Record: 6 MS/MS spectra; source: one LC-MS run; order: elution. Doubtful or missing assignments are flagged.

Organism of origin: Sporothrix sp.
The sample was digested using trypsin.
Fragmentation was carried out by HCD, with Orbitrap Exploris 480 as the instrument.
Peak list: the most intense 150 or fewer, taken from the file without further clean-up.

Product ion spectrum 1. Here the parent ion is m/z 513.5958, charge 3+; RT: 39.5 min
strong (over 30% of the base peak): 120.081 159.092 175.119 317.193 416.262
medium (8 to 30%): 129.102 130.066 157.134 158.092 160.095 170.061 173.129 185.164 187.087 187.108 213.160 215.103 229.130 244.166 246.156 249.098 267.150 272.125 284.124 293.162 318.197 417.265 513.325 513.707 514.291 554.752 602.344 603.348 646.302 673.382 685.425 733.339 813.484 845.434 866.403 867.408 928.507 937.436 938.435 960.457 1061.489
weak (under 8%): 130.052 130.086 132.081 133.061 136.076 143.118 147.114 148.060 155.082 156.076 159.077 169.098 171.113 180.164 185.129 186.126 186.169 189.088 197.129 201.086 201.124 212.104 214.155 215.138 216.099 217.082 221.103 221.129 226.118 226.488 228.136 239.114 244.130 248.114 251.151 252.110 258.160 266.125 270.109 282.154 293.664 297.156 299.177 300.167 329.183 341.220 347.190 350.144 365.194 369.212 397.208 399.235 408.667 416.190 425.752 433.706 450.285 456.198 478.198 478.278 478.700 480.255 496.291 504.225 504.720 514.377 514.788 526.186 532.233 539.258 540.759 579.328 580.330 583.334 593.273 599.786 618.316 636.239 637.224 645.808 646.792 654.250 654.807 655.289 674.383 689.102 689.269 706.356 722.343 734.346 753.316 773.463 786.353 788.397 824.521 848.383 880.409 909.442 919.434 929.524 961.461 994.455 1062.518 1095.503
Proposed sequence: IVQHTN[Deamidated]GDAWVAAR, 0.99
Order not fixed by the main ion series: I1-V2
Fragment annotation:
m/z 159.092: W immonium
m/z 416.262: y4
m/z 317.193: y3
m/z 175.119: y1
m/z 602.344: y5
m/z 937.436: b9
m/z 185.164: a2
m/z 866.403: b8
m/z 417.265: y4+i
m/z 246.156: y2
m/z 938.435: b9+i
m/z 1061.489: y10
m/z 229.130: y2-17
m/z 293.162: y5-17(2+)
m/z 960.457: y9
m/z 158.092: y1-17
m/z 160.095: W immonium+i
m/z 673.382: y6
m/z 318.197: y3+i
m/z 867.408: b8+i
m/z 213.160: b2
m/z 603.348: y5+i
m/z 845.434: y8
m/z 919.434: b9-18
m/z 848.383: b8-18
m/z 300.167: y3-17
m/z 171.113: internal VA
m/z 266.125: internal QH
m/z 599.786: y11(2+)
m/z 961.461: y9+i
m/z 478.278: b4
m/z 239.114: internal HT
m/z 221.103: internal HT-18
m/z 579.328: b5
m/z 654.807: y12-18(2+)
m/z 399.235: y4-17
m/z 365.194: internal VQH
m/z 909.442: a9
m/z 293.664: y5-17(2+)+i
m/z 217.082: internal TN[Deamidated]
m/z 189.088: internal TN[Deamidated]-28
m/z 788.397: y7
m/z 143.118: internal VA-28
m/z 341.220: b3
m/z 674.383: y6+i
m/z 228.136: internal VQ
m/z 580.330: b5+i
m/z 433.706: b8(2+)
m/z 186.169: a2+i
m/z 450.285: a4

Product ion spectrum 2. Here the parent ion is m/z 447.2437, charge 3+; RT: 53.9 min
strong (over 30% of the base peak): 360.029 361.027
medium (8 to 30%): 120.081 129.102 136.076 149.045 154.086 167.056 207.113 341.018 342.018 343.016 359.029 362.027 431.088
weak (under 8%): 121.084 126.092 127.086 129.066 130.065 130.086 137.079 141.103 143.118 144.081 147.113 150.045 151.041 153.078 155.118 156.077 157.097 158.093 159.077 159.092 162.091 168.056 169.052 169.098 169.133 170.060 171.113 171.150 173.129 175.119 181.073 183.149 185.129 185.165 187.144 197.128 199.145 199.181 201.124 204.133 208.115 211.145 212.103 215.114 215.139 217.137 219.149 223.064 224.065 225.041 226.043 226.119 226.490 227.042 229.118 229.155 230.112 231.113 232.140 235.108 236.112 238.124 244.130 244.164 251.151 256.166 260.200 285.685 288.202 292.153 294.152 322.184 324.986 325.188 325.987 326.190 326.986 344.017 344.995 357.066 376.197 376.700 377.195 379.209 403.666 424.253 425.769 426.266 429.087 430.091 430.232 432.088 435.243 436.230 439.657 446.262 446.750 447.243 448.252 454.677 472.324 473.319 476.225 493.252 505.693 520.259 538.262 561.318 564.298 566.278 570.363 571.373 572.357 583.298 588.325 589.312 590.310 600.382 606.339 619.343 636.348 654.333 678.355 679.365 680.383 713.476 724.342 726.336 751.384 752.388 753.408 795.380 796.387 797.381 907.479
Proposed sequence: SFVVGVPAHVDGR, 0.70 or none of these, 0.30
Fragment annotation:
m/z 207.113: a2
m/z 120.081: F immonium
m/z 751.384: y7
m/z 376.197: y7(2+)
m/z 175.119: y1
m/z 235.108: b2
m/z 752.388: y7+i
m/z 447.243: precursor(3+)
m/z 292.153: y5(2+)
m/z 232.140: y2
m/z 376.700: y7(2+)+i
m/z 583.298: y5
m/z 907.479: y9
m/z 654.333: y6
m/z 158.093: y1-17
m/z 236.112: b2+i
m/z 208.115: a2+i
m/z 121.084: F immonium+i
m/z 215.114: y2-17
m/z 566.278: y5-17

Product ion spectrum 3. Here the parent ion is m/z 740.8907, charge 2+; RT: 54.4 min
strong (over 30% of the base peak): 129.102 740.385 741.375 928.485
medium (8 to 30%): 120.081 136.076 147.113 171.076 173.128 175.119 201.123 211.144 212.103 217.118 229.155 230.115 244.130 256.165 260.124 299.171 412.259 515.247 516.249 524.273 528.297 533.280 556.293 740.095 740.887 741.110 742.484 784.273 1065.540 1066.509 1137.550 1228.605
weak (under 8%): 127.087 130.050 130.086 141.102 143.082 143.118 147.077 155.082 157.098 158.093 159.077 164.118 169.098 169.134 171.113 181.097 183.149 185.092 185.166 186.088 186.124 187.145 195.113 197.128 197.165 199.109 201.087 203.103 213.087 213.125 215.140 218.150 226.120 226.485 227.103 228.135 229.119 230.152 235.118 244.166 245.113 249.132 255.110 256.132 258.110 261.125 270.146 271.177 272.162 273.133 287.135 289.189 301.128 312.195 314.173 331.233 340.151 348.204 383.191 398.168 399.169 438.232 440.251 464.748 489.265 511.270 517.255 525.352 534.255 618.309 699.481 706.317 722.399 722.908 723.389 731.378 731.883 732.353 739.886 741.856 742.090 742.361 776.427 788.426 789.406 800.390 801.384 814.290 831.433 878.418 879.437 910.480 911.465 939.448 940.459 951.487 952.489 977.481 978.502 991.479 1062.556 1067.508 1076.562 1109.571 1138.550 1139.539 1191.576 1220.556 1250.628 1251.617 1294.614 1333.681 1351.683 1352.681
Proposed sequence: KTLADYGLEAEAAK as its M+1 isotope, 0.99
Order not fixed by the main ion series: G7-L8
Fragment annotation:
m/z 129.102: y1-18
m/z 136.076: Y immonium
m/z 147.113: y1
m/z 1066.509: y10
m/z 201.123: y2-17
m/z 1137.550: y11
m/z 130.086: y1-17
m/z 951.487: y9
m/z 1067.508: y10+i
m/z 272.162: y3-17
m/z 218.150: y2
m/z 1351.683: y13
m/z 1250.628: y12
m/z 1138.550: y11+i
m/z 489.265: y5
m/z 952.489: y9+i
m/z 788.426: y8
m/z 731.378: precursor-18(2+)
m/z 230.152: b2
m/z 1352.681: y13+i
m/z 732.353: b7-17
m/z 213.125: b2-17
m/z 289.189: y3
m/z 271.177: y3-18
m/z 731.883: precursor-18(2+)+i
m/z 1062.556: b10
m/z 1191.576: b11
m/z 1333.681: b13
m/z 618.309: y6

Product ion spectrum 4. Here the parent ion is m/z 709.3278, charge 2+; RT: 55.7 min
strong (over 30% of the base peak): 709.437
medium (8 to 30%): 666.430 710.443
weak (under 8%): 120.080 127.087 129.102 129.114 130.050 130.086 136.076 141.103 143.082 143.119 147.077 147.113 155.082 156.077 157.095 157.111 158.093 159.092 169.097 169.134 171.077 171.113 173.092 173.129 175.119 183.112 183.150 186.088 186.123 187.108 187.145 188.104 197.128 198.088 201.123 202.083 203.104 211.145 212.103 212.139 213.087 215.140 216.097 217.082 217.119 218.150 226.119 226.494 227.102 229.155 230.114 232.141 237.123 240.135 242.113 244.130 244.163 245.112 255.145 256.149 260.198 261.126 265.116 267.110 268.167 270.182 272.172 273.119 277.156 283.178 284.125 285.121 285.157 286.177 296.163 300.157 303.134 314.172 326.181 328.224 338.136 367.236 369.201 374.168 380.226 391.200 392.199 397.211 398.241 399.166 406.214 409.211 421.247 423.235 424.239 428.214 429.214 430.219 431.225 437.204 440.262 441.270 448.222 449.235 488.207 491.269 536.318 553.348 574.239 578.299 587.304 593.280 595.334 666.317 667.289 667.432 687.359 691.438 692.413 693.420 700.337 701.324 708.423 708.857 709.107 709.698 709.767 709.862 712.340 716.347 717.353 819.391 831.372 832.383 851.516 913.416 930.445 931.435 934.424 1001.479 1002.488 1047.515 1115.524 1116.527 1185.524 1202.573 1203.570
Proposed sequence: [Carbamyl]-ATSNAVDEFAHGR, 0.40 or none of these, 0.60
Fragment annotation:
m/z 831.372: y7
m/z 930.445: y8
m/z 175.119: y1
m/z 832.383: y7+i
m/z 1001.479: y9
m/z 120.080: F immonium
m/z 716.347: y6
m/z 232.141: y2
m/z 488.207: b5
m/z 587.304: y5
m/z 1115.524: y10
m/z 285.121: b3-18
m/z 216.097: b2
m/z 369.201: y3
m/z 1116.527: y10+i
m/z 1002.488: y9+i
m/z 198.088: b2-18
m/z 158.093: y1-17
m/z 399.166: b4-18
m/z 303.134: b3
m/z 129.114: R immonium
m/z 188.104: a2
m/z 1185.524: y11-17
m/z 717.353: y6+i
m/z 913.416: y8-17

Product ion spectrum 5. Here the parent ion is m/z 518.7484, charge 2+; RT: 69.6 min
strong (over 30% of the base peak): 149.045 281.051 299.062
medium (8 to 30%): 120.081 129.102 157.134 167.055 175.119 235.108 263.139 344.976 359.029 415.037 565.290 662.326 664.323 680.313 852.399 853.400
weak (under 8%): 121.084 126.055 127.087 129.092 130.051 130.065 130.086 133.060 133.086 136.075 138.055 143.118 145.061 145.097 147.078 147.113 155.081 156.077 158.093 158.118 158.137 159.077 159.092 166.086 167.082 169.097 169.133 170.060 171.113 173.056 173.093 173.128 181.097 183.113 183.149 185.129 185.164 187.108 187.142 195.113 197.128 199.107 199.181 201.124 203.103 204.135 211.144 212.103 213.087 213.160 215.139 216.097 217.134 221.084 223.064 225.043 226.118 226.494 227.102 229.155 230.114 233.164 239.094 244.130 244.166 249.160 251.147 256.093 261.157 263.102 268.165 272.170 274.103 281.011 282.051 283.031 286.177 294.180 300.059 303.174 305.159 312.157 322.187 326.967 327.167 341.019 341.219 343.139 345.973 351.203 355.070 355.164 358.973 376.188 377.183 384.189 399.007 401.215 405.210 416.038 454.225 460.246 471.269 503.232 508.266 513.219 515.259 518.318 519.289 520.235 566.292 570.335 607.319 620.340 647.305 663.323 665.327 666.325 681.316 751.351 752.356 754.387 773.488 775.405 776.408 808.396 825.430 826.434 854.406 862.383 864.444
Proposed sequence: [Carbamyl]-ETVPNMFR, 0.40 or none of these, 0.60
Fragment annotation:
m/z 120.081: F immonium
m/z 664.323: y5
m/z 175.119: y1
m/z 256.093: b2-18
m/z 173.056: b1
m/z 665.327: y5+i
m/z 274.103: b2
m/z 862.383: b7
m/z 121.084: F immonium+i
m/z 145.061: a1
m/z 158.093: y1-17
m/z 322.187: y2
m/z 864.444: y7
m/z 355.164: b3-18
m/z 305.159: y2-17
m/z 666.325: y5+2i

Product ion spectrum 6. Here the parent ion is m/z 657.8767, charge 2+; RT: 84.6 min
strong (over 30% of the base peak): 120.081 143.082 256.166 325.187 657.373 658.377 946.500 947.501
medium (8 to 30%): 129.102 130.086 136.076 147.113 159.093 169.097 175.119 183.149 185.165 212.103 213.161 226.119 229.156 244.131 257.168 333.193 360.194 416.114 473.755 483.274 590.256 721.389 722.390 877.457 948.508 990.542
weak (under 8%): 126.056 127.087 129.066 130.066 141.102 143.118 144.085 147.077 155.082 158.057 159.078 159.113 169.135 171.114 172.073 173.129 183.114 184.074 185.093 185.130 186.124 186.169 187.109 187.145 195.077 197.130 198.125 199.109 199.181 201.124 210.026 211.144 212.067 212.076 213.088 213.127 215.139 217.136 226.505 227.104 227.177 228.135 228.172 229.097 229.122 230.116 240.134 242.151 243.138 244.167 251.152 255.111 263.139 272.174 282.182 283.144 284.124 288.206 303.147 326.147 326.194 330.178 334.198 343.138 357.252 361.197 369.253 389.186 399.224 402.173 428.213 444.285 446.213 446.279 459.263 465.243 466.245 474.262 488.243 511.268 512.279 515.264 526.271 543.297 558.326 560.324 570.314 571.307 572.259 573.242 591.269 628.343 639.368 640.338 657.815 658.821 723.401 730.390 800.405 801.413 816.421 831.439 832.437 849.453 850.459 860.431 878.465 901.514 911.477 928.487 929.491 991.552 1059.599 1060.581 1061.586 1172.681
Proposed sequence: [Carbamyl]-VLIPQYGGSPIK, 0.85 or none of these, 0.15
Order not fixed by the main ion series: P10-I11
Fragment annotation:
m/z 946.500: y9
m/z 256.166: b2
m/z 143.082: b1
m/z 947.501: y9+i
m/z 129.102: y1-18
m/z 721.389: y7
m/z 226.119: internal PQ
m/z 136.076: Y immonium
m/z 473.755: y9(2+)
m/z 147.113: y1
m/z 590.256: internal PQYGGS
m/z 257.168: b2+i
m/z 722.390: y7+i
m/z 183.149: internal IP-28
m/z 948.508: y9+2i
m/z 130.086: y1-17
m/z 357.252: y3
m/z 199.181: internal LI-28
m/z 558.326: y6
m/z 928.487: y9-18
m/z 211.144: internal IP
m/z 227.177: internal LI
m/z 929.491: y9-18+i
m/z 1059.599: y10
m/z 849.453: y8
m/z 228.172: a2
m/z 389.186: internal PQY
m/z 369.253: b3
m/z 185.093: internal SP
m/z 144.085: b1+i
m/z 444.285: y4
m/z 198.125: internal PQ-28
m/z 850.459: y8+i
m/z 1172.681: y11
m/z 831.439: y8-18
m/z 465.243: y9-17(2+)